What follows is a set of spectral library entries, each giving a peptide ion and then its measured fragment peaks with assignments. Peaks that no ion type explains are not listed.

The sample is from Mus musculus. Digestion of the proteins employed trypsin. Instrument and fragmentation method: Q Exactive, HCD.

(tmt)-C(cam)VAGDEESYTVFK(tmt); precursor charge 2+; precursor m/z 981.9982
pic 230.171 / 100.0 whole tag, pic 390.201 / 66.4 b1, pic 376.276 / 47.9 y1, pic 523.344 / 34.1 y2, pic 732.356 / 29.9 b5
pic 362.206 / 24.9 a1, pic 489.271 / 20.1 b2, pic 560.305 / 17.3 b3, pic 461.276 / 15.0 a2, pic 990.440 / 11.5 b7
pic 622.412 / 10.0 y3, pic 136.076 / 8.5 immonium Y, pic 617.330 / 7.1 b4, pic 723.458 / 4.8 y4, pic 861.397 / 4.5 b6
pic 973.560 / 3.7 y6, pic 705.447 / 2.9 y4-H2O, pic 1403.682 / 2.5 y10, pic 120.081 / 2.4 immonium F
Match confidence: confident